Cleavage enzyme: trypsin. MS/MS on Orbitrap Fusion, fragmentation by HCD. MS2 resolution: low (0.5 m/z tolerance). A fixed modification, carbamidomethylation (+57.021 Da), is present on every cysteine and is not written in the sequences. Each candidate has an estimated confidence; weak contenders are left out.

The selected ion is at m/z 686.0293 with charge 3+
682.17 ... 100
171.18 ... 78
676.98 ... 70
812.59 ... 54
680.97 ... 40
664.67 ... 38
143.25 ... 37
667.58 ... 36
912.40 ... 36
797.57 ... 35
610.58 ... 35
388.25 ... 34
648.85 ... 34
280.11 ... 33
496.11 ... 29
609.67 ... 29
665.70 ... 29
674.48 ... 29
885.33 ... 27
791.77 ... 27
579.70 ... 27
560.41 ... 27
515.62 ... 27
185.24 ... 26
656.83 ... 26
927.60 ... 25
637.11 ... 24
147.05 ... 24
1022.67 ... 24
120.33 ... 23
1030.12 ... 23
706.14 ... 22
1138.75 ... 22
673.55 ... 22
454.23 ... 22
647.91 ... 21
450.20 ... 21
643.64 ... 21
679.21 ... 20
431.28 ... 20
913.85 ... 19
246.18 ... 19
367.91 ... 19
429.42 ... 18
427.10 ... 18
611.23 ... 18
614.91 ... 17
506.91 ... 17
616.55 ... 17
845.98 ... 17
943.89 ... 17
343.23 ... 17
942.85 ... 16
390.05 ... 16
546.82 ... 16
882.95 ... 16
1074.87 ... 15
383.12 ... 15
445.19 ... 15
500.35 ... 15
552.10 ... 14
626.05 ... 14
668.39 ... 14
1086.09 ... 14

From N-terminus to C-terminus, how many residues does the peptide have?
A total of 19 residues.

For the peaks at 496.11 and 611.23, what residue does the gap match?
The separation is 115.12, consistent with aspartate (D) at residue mass 115.03.

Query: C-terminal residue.
The residue is arginine (R).

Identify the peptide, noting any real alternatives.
{"AVVFDIDGTLLDSVDLHAR": "near certain"}

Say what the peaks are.
171.18 = b2; 143.25 = a2; 912.40 = y8; 797.57 = y7; 648.85 = y12²⁺; 496.11 = y4; 120.33 = immonium F; 1138.75 = y10; 246.18 = y2; 611.23 = y5; 943.89 = y17²⁺; 383.12 = y3

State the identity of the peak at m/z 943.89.
m/z 943.89, ion y17²⁺, the last 17 residues (VFDIDGTLLDSVDLHAR), charge 2+.